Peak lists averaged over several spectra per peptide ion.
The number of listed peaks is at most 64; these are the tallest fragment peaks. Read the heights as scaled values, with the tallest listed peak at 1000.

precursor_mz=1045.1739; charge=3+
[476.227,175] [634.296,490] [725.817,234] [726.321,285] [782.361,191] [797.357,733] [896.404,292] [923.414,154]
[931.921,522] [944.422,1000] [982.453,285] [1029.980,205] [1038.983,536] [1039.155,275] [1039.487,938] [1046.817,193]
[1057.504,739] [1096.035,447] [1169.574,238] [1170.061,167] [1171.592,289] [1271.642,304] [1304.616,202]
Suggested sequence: SALNAADDGHAGLQELGGNATLIFYGTEEAK
Posterior probability: 0.90
Molecular formula: C135H209N37O49
Share of listed intensity explained: 83%
Cleavages seen: 10 of 30
Fragment ions: 476.227 y4, 634.296 y6, 725.817 b15++, 726.321 b15++ M+1, 782.361 b16++, 797.357 y7, 896.404 b19++, 923.414 b20-NH3++, 931.921 b20++, 944.422 y8, 982.453 b21++, 1029.980 b22-H2O++, 1038.983 b22++, 1039.155 p-H2O+++, 1039.487 p-NH3+++, 1057.504 y9, 1271.642 y11

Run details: Species: Zea mays. The fragments were produced by CID.